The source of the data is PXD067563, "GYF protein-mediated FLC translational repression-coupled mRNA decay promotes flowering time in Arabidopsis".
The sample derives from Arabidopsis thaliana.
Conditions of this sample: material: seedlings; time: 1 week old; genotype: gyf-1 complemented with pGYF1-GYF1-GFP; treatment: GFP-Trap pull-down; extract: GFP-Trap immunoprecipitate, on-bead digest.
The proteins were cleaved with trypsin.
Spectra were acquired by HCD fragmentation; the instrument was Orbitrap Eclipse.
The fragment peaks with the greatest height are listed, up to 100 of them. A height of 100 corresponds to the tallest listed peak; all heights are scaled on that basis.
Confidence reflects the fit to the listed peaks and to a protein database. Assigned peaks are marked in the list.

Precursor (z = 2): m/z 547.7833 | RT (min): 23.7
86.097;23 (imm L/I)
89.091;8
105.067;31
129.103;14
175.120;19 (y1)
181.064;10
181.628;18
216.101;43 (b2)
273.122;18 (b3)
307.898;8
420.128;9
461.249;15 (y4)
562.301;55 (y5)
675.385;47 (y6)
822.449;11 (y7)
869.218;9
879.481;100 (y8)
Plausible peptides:
* SQGFITAQSR | almost certain
Mass error: +0.4 ppm | Observed mass: 1093.552 Da | Stretches of unproven order: S1-Q2, A7-S9